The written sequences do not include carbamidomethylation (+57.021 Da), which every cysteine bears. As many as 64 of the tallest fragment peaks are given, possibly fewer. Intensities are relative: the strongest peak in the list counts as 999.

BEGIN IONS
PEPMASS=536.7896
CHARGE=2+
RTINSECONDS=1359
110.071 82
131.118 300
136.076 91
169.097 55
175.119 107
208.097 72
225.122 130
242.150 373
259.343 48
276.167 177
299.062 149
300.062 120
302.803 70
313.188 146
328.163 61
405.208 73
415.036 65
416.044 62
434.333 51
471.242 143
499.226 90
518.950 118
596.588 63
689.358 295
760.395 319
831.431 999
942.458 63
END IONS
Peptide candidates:
1. LQAAGQVETR, very strong, 99%
Modifications: none
Chemical formula: C44H77N15O16
Calculated monoisotopic mass: 1071.5673 Da
Share of listed intensity explained: 67%
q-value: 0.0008
Assigned peaks: y1 (175.119), b2-NH3 (225.122), b2 (242.150), y2 (276.167), b3 (313.188), QAAG internal (328.163), y3 (405.208), y9-H2O²⁺ (471.242), y6 (689.358), y7 (760.395), y8 (831.431), y9-NH3 (942.458)

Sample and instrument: The sample was digested using trypsin.